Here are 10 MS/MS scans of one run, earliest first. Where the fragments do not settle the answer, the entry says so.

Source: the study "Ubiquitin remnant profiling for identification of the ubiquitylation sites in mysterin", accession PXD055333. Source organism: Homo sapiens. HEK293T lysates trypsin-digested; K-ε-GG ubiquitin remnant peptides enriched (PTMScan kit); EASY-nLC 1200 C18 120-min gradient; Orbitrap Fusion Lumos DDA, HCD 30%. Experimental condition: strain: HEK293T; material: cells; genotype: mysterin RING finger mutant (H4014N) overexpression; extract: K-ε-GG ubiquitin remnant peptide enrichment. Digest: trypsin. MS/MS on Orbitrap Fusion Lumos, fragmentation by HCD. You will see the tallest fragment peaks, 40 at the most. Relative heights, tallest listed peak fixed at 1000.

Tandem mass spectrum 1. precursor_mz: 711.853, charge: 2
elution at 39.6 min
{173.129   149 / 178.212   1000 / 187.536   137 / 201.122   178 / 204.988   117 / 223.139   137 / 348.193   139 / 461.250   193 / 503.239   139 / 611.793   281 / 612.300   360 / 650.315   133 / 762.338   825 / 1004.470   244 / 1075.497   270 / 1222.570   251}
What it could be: {"TVFAK[GG]GAASEDGR": "fairly confident"}
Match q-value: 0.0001; Neutral mass: 1421.691 Da
Peak annotations:
{173.129   149 (a2) / 178.212   1000 (?) / 187.536   137 (?) / 201.122   178 (b2) / 204.988   117 (?) / 223.139   137 (?) / 348.193   139 (b3) / 461.250   193 (int(FAK[GG])) / 503.239   139 (?) / 611.793   281 (y11(2+)) / 612.300   360 (y11(2+) isotope) / 650.315   133 (?) / 762.338   825 (y8) / 1004.470   244 (y9) / 1075.497   270 (y10) / 1222.570   251 (y11)}

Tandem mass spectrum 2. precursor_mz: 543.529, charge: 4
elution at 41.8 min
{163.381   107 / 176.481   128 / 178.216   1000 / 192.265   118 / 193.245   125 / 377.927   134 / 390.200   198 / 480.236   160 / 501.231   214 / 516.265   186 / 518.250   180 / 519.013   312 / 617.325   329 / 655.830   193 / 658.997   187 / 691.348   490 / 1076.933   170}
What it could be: {"VPFGHAHNHAK[GG]MIVQENK": "fairly confident"}
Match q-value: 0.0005; Neutral mass: 2170.087 Da
Peak annotations:
{163.381   107 (?) / 176.481   128 (?) / 178.216   1000 (?) / 192.265   118 (?) / 193.245   125 (?) / 377.927   134 (?) / 390.200   198 (y3) / 480.236   160 (?) / 501.231   214 (y4-NH3) / 516.265   186 (?) / 518.250   180 (?) / 519.013   312 (?) / 617.325   329 (y5) / 655.830   193 (b11(2+)) / 658.997   187 (y16(3+)) / 691.348   490 (y17(3+)) / 1076.933   170 (?)}

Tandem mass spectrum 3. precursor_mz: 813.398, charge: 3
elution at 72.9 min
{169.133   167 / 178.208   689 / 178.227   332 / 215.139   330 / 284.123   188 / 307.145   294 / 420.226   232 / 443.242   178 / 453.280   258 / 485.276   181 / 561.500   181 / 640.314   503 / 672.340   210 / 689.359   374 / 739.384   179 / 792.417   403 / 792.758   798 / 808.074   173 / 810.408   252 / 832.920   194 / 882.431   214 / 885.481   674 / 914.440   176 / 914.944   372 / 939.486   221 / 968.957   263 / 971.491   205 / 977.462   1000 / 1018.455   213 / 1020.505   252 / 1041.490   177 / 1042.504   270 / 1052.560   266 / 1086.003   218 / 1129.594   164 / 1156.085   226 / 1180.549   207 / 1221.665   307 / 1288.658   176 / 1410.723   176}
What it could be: {"VGLSGAPADAC[Carbamidomethyl]STAQK[GG]AVGYIC[Carbamidomethyl]K": "fairly confident"}
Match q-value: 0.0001; Neutral mass: 2437.172 Da
Peak annotations:
{169.133   167 (?) / 178.208   689 (?) / 178.227   332 (?) / 215.139   330 (?) / 284.123   188 (int(PAD)) / 307.145   294 (y2) / 420.226   232 (y3) / 443.242   178 (?) / 453.280   258 (?) / 485.276   181 (b6) / 561.500   181 (?) / 640.314   503 (y5) / 672.340   210 (?) / 689.359   374 (?) / 739.384   179 (y6) / 792.417   403 (?) / 792.758   798 (?) / 808.074   173 (?) / 810.408   252 (?) / 832.920   194 (?) / 882.431   214 (?) / 885.481   674 (?) / 914.440   176 (?) / 914.944   372 (?) / 939.486   221 (?) / 968.957   263 (y17-NH3(2+)) / 971.491   205 (?) / 977.462   1000 (y17(2+)) / 1018.455   213 (?) / 1020.505   252 (?) / 1041.490   177 (y19(2+)) / 1042.504   270 (?) / 1052.560   266 (y8) / 1086.003   218 (?) / 1129.594   164 (?) / 1156.085   226 (?) / 1180.549   207 (?) / 1221.665   307 (?) / 1288.658   176 (?) / 1410.723   176 (?)}

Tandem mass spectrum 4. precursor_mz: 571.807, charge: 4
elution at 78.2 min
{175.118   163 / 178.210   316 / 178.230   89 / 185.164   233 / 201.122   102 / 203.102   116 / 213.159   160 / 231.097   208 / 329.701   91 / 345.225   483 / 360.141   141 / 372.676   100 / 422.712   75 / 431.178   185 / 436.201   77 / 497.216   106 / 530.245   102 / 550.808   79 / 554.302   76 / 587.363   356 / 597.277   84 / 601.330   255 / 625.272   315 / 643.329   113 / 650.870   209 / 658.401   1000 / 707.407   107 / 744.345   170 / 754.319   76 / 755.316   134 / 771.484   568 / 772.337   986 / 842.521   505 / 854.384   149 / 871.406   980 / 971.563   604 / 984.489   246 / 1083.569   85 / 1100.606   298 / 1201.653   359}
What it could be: {"NSSHAGAFVIVTEEAIAK[GG]GIR": "confident"}
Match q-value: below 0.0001; Neutral mass: 2283.199 Da
Peak annotations:
{175.118   163 (y1) / 178.210   316 (?) / 178.230   89 (?) / 185.164   233 (int(VI-CO)) / 201.122   102 (int(VT)) / 203.102   116 (int(TE-CO)) / 213.159   160 (int(VI)) / 231.097   208 (int(TE)) / 329.701   91 (y5(2+)) / 345.225   483 (y3) / 360.141   141 (int(TEE)) / 372.676   100 (?) / 422.712   75 (?) / 431.178   185 (int(TEEA)) / 436.201   77 (?) / 497.216   106 (b5) / 530.245   102 (?) / 550.808   79 (y9(2+)) / 554.302   76 (?) / 587.363   356 (y4) / 597.277   84 (a7) / 601.330   255 (y10(2+)) / 625.272   315 (b7) / 643.329   113 (?) / 650.870   209 (y11(2+)) / 658.401   1000 (y5) / 707.407   107 (y12(2+)) / 744.345   170 (a8) / 754.319   76 (?) / 755.316   134 (b8-NH3) / 771.484   568 (y6) / 772.337   986 (b8) / 842.521   505 (y7) / 854.384   149 (b9-NH3) / 871.406   980 (b9) / 971.563   604 (y8) / 984.489   246 (b10) / 1083.569   85 (b11) / 1100.606   298 (y9) / 1201.653   359 (y10)}

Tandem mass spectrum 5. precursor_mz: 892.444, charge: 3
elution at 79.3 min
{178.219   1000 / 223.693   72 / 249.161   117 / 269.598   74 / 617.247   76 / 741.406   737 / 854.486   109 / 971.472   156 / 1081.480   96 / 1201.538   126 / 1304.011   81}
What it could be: {"YLEGSIAPEDK[GG]GSC[Carbamidomethyl]SLLPGPPFAR": "tentative"}
Neutral mass: 2674.310 Da
Peak annotations:
{178.219   1000 (?) / 223.693   72 (?) / 249.161   117 (a2) / 269.598   74 (?) / 617.247   76 (?) / 741.406   737 (y7) / 854.486   109 (y8) / 971.472   156 (y17(2+)) / 1081.480   96 (?) / 1201.538   126 (?) / 1304.011   81 (?)}

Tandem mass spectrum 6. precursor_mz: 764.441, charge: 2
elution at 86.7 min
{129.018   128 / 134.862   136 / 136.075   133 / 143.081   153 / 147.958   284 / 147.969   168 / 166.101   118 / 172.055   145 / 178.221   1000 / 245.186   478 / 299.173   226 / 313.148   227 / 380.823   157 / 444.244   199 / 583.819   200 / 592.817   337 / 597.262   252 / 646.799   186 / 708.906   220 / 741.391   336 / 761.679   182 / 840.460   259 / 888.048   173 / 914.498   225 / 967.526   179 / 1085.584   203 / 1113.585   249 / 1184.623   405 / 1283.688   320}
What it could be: {"AASTIK[GG]EVAQAVLL": "fairly confident"}
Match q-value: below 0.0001; Neutral mass: 1526.867 Da
Peak annotations:
{129.018   128 (?) / 134.862   136 (?) / 136.075   133 (?) / 143.081   153 (b2) / 147.958   284 (?) / 147.969   168 (?) / 166.101   118 (?) / 172.055   145 (?) / 178.221   1000 (?) / 245.186   478 (y2) / 299.173   226 (int(VAQ)) / 313.148   227 (b4-H2O) / 380.823   157 (?) / 444.244   199 (b5) / 583.819   200 (?) / 592.817   337 (b11(2+)) / 597.262   252 (?) / 646.799   186 (?) / 708.906   220 (?) / 741.391   336 (?) / 761.679   182 (?) / 840.460   259 (?) / 888.048   173 (?) / 914.498   225 (b8) / 967.526   179 (b9-H2O) / 1085.584   203 (a10) / 1113.585   249 (b10) / 1184.623   405 (b11) / 1283.688   320 (b12)}

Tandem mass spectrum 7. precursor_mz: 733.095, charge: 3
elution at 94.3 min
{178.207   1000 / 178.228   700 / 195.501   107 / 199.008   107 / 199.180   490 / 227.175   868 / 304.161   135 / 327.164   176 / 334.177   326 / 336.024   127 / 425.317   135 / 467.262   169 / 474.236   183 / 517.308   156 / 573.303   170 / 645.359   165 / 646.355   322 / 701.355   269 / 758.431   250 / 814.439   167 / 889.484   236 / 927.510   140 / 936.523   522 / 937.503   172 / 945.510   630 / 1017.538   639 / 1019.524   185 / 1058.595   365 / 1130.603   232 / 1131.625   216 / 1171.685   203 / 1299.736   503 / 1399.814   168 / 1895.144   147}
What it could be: {"LLVPTQFVGAIIGK[GG]EGATIR": "fairly confident"}
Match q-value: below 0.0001; Neutral mass: 2196.263 Da
Peak annotations:
{178.207   1000 (?) / 178.228   700 (?) / 195.501   107 (?) / 199.008   107 (?) / 199.180   490 (a2) / 227.175   868 (b2) / 304.161   135 (?) / 327.164   176 (int(PTQ)) / 334.177   326 (?) / 336.024   127 (?) / 425.317   135 (?) / 467.262   169 (?) / 474.236   183 (int(PTQF)) / 517.308   156 (y5) / 573.303   170 (int(PTQFV)) / 645.359   165 (?) / 646.355   322 (y6) / 701.355   269 (?) / 758.431   250 (?) / 814.439   167 (?) / 889.484   236 (?) / 927.510   140 (?) / 936.523   522 (y17(2+)) / 937.503   172 (?) / 945.510   630 (y8) / 1017.538   639 (?) / 1019.524   185 (?) / 1058.595   365 (y9) / 1130.603   232 (?) / 1131.625   216 (?) / 1171.685   203 (y10) / 1299.736   503 (y12) / 1399.814   168 (?) / 1895.144   147 (?)}

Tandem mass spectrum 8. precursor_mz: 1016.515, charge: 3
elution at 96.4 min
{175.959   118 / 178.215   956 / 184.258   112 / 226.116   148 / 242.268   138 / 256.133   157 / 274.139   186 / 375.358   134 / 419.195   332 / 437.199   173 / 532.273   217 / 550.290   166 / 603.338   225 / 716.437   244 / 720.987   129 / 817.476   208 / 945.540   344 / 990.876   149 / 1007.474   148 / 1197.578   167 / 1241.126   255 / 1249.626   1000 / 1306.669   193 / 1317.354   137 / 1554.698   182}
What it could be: {"TATYLPEVAK[GG]EQDWDQIQTIDSLLR": "fairly confident"}
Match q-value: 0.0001; Neutral mass: 3046.523 Da
Peak annotations:
{175.959   118 (?) / 178.215   956 (?) / 184.258   112 (?) / 226.116   148 (?) / 242.268   138 (?) / 256.133   157 (b3-H2O) / 274.139   186 (b3) / 375.358   134 (?) / 419.195   332 (b4-H2O) / 437.199   173 (b4) / 532.273   217 (b5-H2O) / 550.290   166 (b5) / 603.338   225 (y5) / 716.437   244 (y6) / 720.987   129 (?) / 817.476   208 (y7) / 945.540   344 (y8) / 990.876   149 (?) / 1007.474   148 (?) / 1197.578   167 (?) / 1241.126   255 (y20-NH3(2+)) / 1249.626   1000 (y20(2+)) / 1306.669   193 (?) / 1317.354   137 (?) / 1554.698   182 (?)}

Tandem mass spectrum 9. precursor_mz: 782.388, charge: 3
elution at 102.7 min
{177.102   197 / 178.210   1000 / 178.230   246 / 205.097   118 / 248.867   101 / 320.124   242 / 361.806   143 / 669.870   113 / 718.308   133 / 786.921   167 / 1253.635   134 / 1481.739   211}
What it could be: {"GFDVFNALDLMENK[GG]TFLEK": "tentative"}
Neutral mass: 2344.142 Da
Peak annotations:
{177.102   197 (a2) / 178.210   1000 (?) / 178.230   246 (?) / 205.097   118 (b2) / 248.867   101 (?) / 320.124   242 (b3) / 361.806   143 (?) / 669.870   113 (?) / 718.308   133 (?) / 786.921   167 (?) / 1253.635   134 (y9) / 1481.739   211 (y11)}

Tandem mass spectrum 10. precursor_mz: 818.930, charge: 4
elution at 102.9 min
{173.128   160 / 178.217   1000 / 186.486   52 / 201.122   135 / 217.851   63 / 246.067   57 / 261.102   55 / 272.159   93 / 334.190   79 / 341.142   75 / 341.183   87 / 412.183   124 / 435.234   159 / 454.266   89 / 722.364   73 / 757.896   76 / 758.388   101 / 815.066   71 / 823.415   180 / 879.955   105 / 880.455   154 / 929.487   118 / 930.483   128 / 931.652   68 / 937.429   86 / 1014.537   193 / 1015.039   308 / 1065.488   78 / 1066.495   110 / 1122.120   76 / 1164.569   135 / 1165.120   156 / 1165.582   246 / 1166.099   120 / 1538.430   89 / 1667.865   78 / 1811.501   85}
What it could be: {"ETQAINSSLSTLGLVIMALSNK[GG]ESHVPYR": "fairly confident"}
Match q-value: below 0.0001; Neutral mass: 3271.691 Da
Peak annotations:
{173.128   160 (?) / 178.217   1000 (?) / 186.486   52 (?) / 201.122   135 (?) / 217.851   63 (?) / 246.067   57 (?) / 261.102   55 (?) / 272.159   93 (int(TLG)) / 334.190   79 (int(HVP)) / 341.142   75 (b3-H2O) / 341.183   87 (?) / 412.183   124 (b4-H2O) / 435.234   159 (y3) / 454.266   89 (?) / 722.364   73 (y11(2+)) / 757.896   76 (y12(2+)) / 758.388   101 (y6) / 815.066   71 (?) / 823.415   180 (y13(2+)) / 879.955   105 (y14(2+)) / 880.455   154 (y14(2+) isotope) / 929.487   118 (y15(2+)) / 930.483   128 (?) / 931.652   68 (?) / 937.429   86 (?) / 1014.537   193 (y17(2+)) / 1015.039   308 (y17(2+) isotope) / 1065.488   78 (?) / 1066.495   110 (?) / 1122.120   76 (?) / 1164.569   135 (?) / 1165.120   156 (y20(2+)) / 1165.582   246 (?) / 1166.099   120 (?) / 1538.430   89 (?) / 1667.865   78 (?) / 1811.501   85 (?)}